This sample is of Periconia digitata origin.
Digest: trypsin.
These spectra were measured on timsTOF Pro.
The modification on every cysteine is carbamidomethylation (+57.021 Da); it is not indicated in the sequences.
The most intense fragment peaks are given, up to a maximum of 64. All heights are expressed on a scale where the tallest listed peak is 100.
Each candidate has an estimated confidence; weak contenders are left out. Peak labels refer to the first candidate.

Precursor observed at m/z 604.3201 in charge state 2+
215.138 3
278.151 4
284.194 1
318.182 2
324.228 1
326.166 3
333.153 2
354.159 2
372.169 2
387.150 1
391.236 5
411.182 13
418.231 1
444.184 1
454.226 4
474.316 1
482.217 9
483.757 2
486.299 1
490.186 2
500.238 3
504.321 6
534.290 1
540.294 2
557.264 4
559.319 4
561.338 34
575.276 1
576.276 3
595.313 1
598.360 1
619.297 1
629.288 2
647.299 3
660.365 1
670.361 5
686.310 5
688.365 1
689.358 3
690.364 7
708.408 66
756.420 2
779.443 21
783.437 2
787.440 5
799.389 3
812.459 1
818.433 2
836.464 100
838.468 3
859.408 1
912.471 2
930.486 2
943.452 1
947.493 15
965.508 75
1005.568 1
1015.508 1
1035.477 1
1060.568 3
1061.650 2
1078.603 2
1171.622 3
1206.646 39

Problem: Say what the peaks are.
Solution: 836.46 -> y8+ | 965.51 -> y9+ | 708.41 -> y6+ | 561.34 -> y5+ | 779.44 -> y7+ | 947.49 -> y9-H2O+ | 411.18 -> b4-H2O+ | 482.22 -> b5-H2O+ | 504.32 -> y4+ | 391.24 -> y3+ | 686.31 -> b7-H2O+ | 278.15 -> y2+ | 1060.57 -> y10-H2O+ | 215.14 -> a2+ | 647.30 -> b6+ | 799.39 -> b8-H2O+ | 500.24 -> b5+ | 930.49 -> b9+ | 354.16 -> b3-H2O+ | 318.18 -> int. FGL | 372.17 -> b3+ | 912.47 -> b9-H2O+ | 1078.60 -> y10+ | 629.29 -> b6-H2O+ | 333.15 -> int. GAFG | 595.31 -> p-H2O++ | 284.19 -> int. GLL

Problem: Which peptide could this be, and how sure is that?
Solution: ELEGAFGLLMK
Confidence: very high, 99%